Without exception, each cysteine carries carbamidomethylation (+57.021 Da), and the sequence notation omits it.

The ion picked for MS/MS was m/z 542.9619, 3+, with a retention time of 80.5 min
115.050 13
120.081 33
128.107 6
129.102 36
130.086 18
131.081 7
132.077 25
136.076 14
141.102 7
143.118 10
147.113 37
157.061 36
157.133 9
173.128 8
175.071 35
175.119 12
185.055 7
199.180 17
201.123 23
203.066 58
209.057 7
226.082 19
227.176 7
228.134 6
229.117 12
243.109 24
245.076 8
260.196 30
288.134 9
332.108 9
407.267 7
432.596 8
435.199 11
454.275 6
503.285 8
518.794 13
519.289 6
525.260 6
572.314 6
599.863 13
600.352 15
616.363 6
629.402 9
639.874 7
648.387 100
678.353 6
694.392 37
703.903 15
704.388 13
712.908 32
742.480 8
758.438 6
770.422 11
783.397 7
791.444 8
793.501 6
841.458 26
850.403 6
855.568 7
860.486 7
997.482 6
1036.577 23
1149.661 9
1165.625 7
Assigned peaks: y1 +K at 147.113, y2 +L at 260.196, y4 +NE at 503.285, y5 +L at 616.363, y10++ at 599.863, y11++ +P at 648.387, y11+++ at 432.596, y12++ +E at 712.908, y13++ +D at 770.422, b2 +SD at 203.066, b3 +E at 332.108, y1-H2O at 129.102, y1-NH3 at 130.086, y7-NH3 at 841.458, y11-NH3++ at 639.874, y12-H2O++ at 703.903, y12-NH3++ at 704.388, b2-H2O at 185.055, a2 at 175.071, internal-LL-CO at 199.180, internal-LL at 227.176, internal-LN at 228.134, internal-DE at 245.076
Possible peptides:
1. SDEPALRELLNELK | secure, 99%
Modified residues: none
Elemental formula: C70H119N19O25
Precursor error: +0.9 ppm
From protein: Microtubule-actin cross-linking factor 1 (A0A7M7Q4I4)
Position in protein: 7291-7304
Precursor neutral mass: 1625.864 Da
Stretches of unproven order: A5-L9, N11-E12

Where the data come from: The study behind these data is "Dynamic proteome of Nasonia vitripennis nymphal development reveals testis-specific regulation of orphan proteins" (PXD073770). Sample source (organism): Nasonia vitripennis. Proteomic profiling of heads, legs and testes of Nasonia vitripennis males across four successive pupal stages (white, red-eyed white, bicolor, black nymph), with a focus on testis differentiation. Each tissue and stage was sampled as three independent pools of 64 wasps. The protease used was trypsin. The measurements were made on Q Exactive HF.